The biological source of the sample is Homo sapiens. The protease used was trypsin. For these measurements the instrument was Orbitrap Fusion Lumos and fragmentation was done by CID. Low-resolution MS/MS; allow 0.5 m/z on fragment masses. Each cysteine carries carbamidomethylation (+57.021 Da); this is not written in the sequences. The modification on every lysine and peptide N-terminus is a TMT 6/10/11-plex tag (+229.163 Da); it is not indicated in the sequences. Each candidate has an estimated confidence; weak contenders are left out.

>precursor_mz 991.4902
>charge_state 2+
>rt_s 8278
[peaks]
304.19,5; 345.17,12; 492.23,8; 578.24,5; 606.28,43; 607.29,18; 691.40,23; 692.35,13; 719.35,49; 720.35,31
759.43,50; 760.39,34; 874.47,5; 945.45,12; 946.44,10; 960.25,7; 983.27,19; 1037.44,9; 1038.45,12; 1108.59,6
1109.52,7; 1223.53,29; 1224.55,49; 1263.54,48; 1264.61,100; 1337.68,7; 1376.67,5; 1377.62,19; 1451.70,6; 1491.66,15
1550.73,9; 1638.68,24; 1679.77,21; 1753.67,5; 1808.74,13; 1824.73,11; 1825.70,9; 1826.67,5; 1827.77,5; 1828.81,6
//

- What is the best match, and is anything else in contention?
  1) DFNLPEYDLNVEER (0.99)

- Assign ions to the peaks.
  * 304.19 = y2
* 759.43 = y6
* 874.47 = y7
* 1037.44 = y8
* 1263.54 = y10
* 1376.67 = y11
* 345.17 = b1
* 492.23 = b2
* 606.28 = b3
* 719.35 = b4
* 945.45 = b6
* 1108.59 = b7
* 1223.53 = b8
* 578.24 = a3
* 691.40 = a4
* 983.27 = precursor-NH3 2+
* 607.29 = b3 isotope